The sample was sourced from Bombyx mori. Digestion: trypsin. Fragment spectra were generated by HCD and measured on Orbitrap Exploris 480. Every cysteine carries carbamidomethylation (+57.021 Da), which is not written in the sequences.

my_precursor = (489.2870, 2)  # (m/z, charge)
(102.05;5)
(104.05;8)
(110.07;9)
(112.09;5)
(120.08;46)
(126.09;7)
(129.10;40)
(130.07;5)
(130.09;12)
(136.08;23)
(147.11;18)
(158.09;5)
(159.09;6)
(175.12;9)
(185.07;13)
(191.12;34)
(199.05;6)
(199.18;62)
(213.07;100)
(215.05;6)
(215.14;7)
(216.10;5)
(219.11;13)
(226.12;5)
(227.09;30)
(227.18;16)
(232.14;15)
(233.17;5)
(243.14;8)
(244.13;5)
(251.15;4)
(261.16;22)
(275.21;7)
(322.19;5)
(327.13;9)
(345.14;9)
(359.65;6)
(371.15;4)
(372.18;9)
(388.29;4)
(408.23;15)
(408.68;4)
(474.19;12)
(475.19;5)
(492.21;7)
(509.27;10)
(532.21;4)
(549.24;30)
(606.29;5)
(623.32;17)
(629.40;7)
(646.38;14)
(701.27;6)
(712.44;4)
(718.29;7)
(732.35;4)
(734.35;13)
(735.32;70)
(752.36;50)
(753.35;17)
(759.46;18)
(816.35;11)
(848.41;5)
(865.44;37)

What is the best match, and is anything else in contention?
AFIEEIKK
Posterior probability: 98%

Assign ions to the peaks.
102.05: E immonium
120.08: F immonium
129.10: y(1)-H2O
130.09: y(1)-NH3
147.11: y(1)
191.12: a(2)
219.11: b(2)
275.21: y(2)
388.29: y(3)
646.38: y(5)
759.46: y(6)

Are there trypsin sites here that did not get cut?
After K7; 1 in total.

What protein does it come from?
Chitinase domain-containing protein 1 (101745440, A0A8R2ARL8), residues 175 to 182.

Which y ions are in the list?
y1, y2, y3, y5 and y6.

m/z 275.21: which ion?
At m/z 275.21 the ion is y(2), which denotes the last 2 residues (KK), charge 1+.